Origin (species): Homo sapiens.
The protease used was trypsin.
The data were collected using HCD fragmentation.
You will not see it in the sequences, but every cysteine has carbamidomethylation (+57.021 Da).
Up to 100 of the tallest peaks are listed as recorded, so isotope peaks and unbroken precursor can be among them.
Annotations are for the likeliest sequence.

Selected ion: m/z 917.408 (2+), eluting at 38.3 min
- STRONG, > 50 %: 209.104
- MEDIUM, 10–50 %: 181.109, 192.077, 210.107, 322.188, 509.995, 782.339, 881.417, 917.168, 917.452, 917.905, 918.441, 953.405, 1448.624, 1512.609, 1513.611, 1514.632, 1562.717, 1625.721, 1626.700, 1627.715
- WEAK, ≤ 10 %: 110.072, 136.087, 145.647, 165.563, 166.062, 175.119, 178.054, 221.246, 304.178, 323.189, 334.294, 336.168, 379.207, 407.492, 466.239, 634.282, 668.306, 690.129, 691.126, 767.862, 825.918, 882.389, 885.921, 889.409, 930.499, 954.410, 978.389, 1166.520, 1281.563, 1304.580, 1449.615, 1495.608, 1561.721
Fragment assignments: 175.119 y1 +R | 634.282 y5 | 953.405 y8 +ATM[+15.9949] | 1166.520 y10 +NV | 1281.563 y11 +D | 1512.609 y14 +GSS | 1625.721 y15 +L | 209.104 b2 +AH | 322.188 b3 +L | 379.207 b4 +G | 466.239 b5 +S | 668.306 b7 +SD | 782.339 b8 +N | 881.417 b9 +V | 889.409 y8-64 | 1304.580 y12-64 | 1448.624 y14-64 | 1495.608 y14-17 | 1561.721 y15-64 | 304.178 b3-18 | 181.109 a2 | 110.072 Imm-H | 210.107 b2 isotope | 323.189 b3 isotope | 954.410 y8 isotope | 1449.615 y14-64 isotope | 1513.611 y14 isotope
Plausible peptides:
#1 AHLGSSDNVATM[+15.9949]SNEER (prob. 99%)
Modified residues: oxidation on M12 | Elemental formula: C71H116N24O31S | Calculated monoisotopic mass: 1832.7959 Da | Share of listed intensity explained: 62% | Bonds covered: 10 of 16 | Source protein: Soluble lamin-associated protein of 75 kDa (FAM169A, Q9Y6X4) | Neutral mass: 1832.801 Da